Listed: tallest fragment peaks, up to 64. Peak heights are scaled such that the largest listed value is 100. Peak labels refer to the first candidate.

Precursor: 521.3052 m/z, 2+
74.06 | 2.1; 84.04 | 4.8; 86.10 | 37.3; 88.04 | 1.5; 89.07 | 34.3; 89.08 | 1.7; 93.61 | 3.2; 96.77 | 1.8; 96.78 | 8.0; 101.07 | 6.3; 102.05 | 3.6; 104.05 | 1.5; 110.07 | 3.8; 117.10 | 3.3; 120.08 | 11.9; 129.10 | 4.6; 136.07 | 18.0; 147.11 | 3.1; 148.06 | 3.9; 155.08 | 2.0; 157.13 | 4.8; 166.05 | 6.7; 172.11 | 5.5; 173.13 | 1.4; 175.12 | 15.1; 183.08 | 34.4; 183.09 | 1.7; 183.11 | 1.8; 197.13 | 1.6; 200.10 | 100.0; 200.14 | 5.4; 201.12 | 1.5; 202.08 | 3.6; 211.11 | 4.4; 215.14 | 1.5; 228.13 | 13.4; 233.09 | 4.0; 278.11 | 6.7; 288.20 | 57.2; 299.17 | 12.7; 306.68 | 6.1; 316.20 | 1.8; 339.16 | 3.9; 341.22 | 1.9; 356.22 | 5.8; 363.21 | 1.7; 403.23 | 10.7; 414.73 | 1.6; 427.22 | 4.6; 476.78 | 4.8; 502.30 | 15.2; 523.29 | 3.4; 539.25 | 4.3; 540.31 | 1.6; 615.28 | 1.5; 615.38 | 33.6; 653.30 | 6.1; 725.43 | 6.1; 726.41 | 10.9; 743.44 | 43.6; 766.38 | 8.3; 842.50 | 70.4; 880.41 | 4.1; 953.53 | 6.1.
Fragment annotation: 84.04: Q-NH3 immonium, 86.10: L/I immonium, 88.04: D immonium, 101.07: Q immonium, 172.11: a2, 175.12: y1, 183.08: b2-NH3, 200.10: b2, 200.14: internal-QV-CO, 228.13: internal-QV, 288.20: y2, 299.17: b3, 341.22: internal-VQL, 363.21: y6-H2O^2, 403.23: y3, 427.22: b4, 476.78: y8-H2O^2, 502.30: y4, 523.29: b5-NH3, 540.31: b5, 615.38: y5, 725.43: y6-H2O, 726.41: y6-NH3, 743.44: y6, 842.50: y7, 953.53: y8-NH3
Putative peptide: AQVQLVDLR
How sure: very strong
Calculated monoisotopic mass: 1040.5978 Da
Precursor error: -1.9 ppm
Specificity: one end was not made by the enzyme
Stretches of unproven order: A1-Q2

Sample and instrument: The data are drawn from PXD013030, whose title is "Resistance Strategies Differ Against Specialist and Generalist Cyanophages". Experimental condition: organism: Synechococcus; treatment: cyanophage infection. Proteolysis was carried out with trypsin. The fragmentation method was HCD, and the measurements were made on Q Exactive.